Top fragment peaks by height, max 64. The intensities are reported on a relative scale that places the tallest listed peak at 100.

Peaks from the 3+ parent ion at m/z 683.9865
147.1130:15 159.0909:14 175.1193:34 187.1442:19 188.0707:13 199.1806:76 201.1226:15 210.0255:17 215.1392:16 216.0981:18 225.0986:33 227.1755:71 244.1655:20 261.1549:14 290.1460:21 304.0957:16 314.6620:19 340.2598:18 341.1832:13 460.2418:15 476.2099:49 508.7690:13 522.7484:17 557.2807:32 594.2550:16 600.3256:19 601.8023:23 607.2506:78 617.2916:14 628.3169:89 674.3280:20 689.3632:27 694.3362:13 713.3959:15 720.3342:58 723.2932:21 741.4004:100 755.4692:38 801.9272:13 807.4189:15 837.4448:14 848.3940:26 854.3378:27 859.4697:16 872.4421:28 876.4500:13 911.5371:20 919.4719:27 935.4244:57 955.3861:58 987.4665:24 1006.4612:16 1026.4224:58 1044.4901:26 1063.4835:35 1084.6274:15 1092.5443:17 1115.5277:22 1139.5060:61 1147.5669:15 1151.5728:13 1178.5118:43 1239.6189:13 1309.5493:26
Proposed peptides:
- RGTAGNALMDGASQLMGEN[Deamidated]R (prob. 99%)
Molecular formula: C80H136N28O31S2
Calculated mass: 2048.9368 Da
Precursor error: +0.4 ppm
Share of listed intensity explained: 47%
Bonds covered: 13 of 19
Organism: Homo sapiens
Neutral mass: 2048.938 Da
Residues the ladder does not order: R1-N6, G17-E18
Ion assignments: 175.12 y1+, 216.10 int. SQ, 290.15 y2+, 304.10 int. MDG, 314.66 b7++, 476.21 y4+, 522.75 b11++, 557.28 b6+, 600.33 a7+, 607.25 y5+, 628.32 b7+, 720.33 y6+, 741.40 b8+, 848.39 y7+, 872.44 b9+, 935.42 y8+, 987.47 b10+, 1006.46 y9+, 1044.49 b11+, 1063.48 y10+, 1115.53 b12+, 1178.51 y11+, 1309.55 y12+

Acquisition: The sample comes from Homo sapiens. The sample: material: lung tissue; clinical group: lung adenocarcinoma tumor; method: nanoLC-MS/MS, Q Exactive Plus, data-dependent, label-free. The technique used to fragment the peptides was HCD.